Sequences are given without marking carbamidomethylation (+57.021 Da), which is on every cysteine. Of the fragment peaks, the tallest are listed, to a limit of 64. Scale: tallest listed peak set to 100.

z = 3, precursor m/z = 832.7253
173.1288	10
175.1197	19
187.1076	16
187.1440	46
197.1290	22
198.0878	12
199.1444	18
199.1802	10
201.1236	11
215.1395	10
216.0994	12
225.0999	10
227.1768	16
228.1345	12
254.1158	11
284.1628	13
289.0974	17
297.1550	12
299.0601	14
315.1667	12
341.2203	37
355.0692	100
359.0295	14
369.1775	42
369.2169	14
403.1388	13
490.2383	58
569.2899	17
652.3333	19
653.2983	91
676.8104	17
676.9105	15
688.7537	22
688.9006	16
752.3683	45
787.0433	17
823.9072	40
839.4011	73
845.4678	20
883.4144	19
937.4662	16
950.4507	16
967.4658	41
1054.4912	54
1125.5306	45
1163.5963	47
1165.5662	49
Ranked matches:
* SVPVGDTVTINCQASQSVYSNNR 0.90
Backbone bonds with an ion: 10 of 22
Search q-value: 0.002
Annotated peaks: y1 (175.12), b2 (187.11), b3 (284.16), internal QSV-H2O (297.16), internal QSV (315.17), internal PVGD (369.18), internal NCQ (403.14), y4 (490.24), internal PVGDTV (569.29), y5 (653.30), y6 (752.37), y7 (839.40), y8 (967.47), y9 (1054.49), y10 (1125.53)

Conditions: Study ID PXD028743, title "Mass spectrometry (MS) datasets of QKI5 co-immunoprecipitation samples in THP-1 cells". Sample from Homo sapiens. Conditions of this sample: strain: THP-1; material: nuclear lysate; treatment: IgG control immunoprecipitation. Protease: trypsin. Fragmentation by HCD; spectra measured on Q Exactive.